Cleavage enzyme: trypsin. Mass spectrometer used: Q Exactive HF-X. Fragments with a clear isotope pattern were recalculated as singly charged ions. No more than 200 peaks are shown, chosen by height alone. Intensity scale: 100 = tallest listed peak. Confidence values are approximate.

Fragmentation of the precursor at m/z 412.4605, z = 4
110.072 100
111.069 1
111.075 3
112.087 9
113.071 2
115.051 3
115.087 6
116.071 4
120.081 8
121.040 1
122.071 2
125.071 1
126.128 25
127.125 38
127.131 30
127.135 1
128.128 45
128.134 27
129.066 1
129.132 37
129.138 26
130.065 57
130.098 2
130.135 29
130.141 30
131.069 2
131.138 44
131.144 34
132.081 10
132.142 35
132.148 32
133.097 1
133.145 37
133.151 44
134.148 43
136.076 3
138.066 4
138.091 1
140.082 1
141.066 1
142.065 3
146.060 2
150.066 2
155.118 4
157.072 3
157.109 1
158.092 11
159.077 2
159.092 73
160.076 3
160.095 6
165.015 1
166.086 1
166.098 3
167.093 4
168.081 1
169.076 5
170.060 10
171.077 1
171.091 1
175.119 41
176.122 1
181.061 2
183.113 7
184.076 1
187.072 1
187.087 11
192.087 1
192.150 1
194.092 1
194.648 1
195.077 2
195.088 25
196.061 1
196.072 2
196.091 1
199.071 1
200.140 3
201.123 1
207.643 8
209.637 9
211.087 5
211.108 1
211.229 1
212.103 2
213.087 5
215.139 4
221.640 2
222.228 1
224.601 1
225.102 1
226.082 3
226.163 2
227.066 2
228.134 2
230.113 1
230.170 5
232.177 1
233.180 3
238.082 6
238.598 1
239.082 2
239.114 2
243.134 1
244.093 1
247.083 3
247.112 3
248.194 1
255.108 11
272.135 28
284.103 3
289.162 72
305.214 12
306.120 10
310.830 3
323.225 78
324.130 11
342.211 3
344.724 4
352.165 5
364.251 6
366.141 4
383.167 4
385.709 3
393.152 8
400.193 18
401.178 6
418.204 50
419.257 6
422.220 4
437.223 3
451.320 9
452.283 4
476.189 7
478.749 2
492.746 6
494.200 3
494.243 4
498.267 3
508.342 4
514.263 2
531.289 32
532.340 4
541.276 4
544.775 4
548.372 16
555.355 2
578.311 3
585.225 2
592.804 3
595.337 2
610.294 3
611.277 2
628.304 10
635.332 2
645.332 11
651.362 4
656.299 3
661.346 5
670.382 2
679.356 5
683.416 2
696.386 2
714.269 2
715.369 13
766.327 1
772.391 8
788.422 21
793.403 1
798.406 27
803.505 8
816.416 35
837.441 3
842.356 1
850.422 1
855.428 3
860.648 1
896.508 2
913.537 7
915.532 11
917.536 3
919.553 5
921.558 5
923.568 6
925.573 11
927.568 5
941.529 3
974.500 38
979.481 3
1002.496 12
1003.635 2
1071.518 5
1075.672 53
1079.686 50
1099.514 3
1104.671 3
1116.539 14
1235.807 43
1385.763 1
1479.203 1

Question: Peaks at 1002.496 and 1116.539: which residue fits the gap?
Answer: The step is 114.043; asparagine (N) has residue mass 114.043 and matches it.

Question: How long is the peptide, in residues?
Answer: Number of residues: 11.

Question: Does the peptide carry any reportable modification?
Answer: Yes, this peptide carries a TMTpro tag on the N-terminus.

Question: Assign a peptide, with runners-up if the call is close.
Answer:
  [+304.2071]-HGESTWNLENR, probability 0.99

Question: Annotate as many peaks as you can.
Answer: 175.119 = y1, 289.162 = y2, 418.204 = y3, 531.289 = y4, 645.332 = y5, 221.640 = b1^2+, 715.369 = b4, 816.416 = b5, 1002.496 = b6, 1116.539 = b7, 157.109 = y1-H2O, 158.092 = y1-NH3, 272.135 = y2-NH3, 400.193 = y3-H2O, 401.178 = y3-NH3, 514.263 = y4-NH3, 628.304 = y5-NH3, 798.406 = b5-H2O, 492.746 = b6-H2O^2+, 1099.514 = b7-NH3, 788.422 = a5, 974.500 = a6, 159.077 = internal GE-CO, 187.072 = internal GE, 200.140 = internal NL-CO, 215.139 = internal LE-CO, 226.082 = internal EN-H2O, 228.134 = internal NL, 243.134 = internal LE, 244.093 = internal EN, 110.072 = immonium H, 112.087 = immonium R-NH3, 159.092 = immonium W, 305.214 = cleaved tag, 126.128 = reporter ion, 127.125 = reporter ion, 127.131 = reporter ion, 127.135 = reporter ion, 128.128 = reporter ion, 128.134 = reporter ion, 129.132 = reporter ion, 129.138 = reporter ion, 130.135 = reporter ion, 130.141 = reporter ion, 131.138 = reporter ion, 131.144 = reporter ion, 132.142 = reporter ion, 132.148 = reporter ion, 133.145 = reporter ion, 133.151 = reporter ion, 134.148 = reporter ion, 111.075 = immonium H 13C, 160.095 = immonium W 13C, 176.122 = y1 13C

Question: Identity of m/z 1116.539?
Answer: The identity of the m/z 1116.539 peak is b7: the first 7 residues (HGESTWN), charge 1+.